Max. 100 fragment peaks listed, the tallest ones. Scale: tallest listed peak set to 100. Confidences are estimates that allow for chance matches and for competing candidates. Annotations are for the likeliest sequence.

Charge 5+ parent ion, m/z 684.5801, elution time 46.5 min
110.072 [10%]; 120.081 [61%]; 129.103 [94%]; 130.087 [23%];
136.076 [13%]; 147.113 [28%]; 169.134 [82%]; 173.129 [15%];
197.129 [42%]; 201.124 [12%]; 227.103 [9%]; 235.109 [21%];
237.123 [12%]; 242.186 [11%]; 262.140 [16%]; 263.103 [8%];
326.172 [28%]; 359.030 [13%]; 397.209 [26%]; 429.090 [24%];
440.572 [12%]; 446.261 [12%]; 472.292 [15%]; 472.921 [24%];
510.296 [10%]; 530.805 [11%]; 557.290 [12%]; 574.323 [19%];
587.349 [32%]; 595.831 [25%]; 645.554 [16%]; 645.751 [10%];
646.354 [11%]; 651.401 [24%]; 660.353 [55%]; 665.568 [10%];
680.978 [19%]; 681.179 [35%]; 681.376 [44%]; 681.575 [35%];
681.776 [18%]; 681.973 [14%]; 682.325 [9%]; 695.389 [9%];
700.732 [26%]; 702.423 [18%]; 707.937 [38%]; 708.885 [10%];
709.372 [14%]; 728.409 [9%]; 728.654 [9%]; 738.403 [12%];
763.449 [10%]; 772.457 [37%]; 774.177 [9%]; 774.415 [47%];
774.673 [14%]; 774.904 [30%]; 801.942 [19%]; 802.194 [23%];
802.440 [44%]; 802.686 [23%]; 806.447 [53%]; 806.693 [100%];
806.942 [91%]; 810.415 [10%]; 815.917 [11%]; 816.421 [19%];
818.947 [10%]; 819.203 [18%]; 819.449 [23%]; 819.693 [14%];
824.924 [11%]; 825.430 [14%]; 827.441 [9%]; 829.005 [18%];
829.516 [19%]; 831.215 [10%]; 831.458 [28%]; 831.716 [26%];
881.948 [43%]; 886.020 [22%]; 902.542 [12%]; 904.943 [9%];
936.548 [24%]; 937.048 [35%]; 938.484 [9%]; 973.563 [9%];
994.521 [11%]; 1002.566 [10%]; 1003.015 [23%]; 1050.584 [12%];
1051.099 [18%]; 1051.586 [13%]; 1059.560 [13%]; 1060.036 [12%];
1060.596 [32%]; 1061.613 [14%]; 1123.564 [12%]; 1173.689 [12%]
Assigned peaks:
| m/z | ion |
|---|---|
| 147.113 | y1 |
| 262.140 | y2 |
| 446.261 | y4 |
| 574.323 | y5 |
| 702.423 | y6 |
| 902.542 | y8 |
| 973.563 | y9 |
| 1060.596 | y10 |
| 530.805 | y10++ |
| 1173.689 | y11 |
| 587.349 | y11++ |
| 651.401 | y12++ |
| 707.937 | y13++ |
| 472.292 | y13+++ |
| 772.457 | y14++ |
| 829.005 | y15++ |
| 886.020 | y16++ |
| 936.548 | y17++ |
| 1050.584 | y19++ |
| 700.732 | y19+++ |
| 197.129 | b2 |
| 326.172 | b3 |
| 397.209 | b4 |
| 510.296 | b5 |
| 595.831 | b11++ |
| 660.353 | b12++ |
| 440.572 | b12+++ |
| 708.885 | b13++ |
| 472.921 | b13+++ |
| 824.924 | b15++ |
| 881.948 | b16++ |
| 938.484 | b17++ |
| 1003.015 | b18++ |
| 1059.560 | b19++ |
| 129.103 | y1-H2O |
| 130.087 | y1-NH3 |
| 557.290 | y5-NH3 |
| 763.449 | y14-H2O++ |
| 815.917 | b15-H2O++ |
| 816.421 | b15-NH3++ |
| 169.134 | a2 |
| 680.978 | prec-H2O^5 |
| 681.179 | prec-NH3^5 |
| 173.129 | internal IS-CO |
| 201.124 | internal IS |
| 227.103 | internal EP |
| 242.186 | internal IK |
| 681.376 | prec-NH3^5 iso1 |
| 681.575 | prec-NH3^5 iso2 |
| 681.776 | prec-NH3^5 iso3 |
| 825.430 | b15++ iso1 |
| 937.048 | y17++ iso1 |
Possible sequences: {"PVEAIKRPSPDEPMTNLELKISASLKQALDK": "99%"}
Theoretical neutral mass: 3417.8541 Da; Protein's organism: Homo sapiens; Measured neutral mass: 3417.864 Da; Order not shown by the fragments: P1-V2, K6-D11, S24-L25, A28-L29

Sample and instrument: Sample source (organism): Homo sapiens. Enzymatic digestion was performed using trypsin. Fragmented using HCD.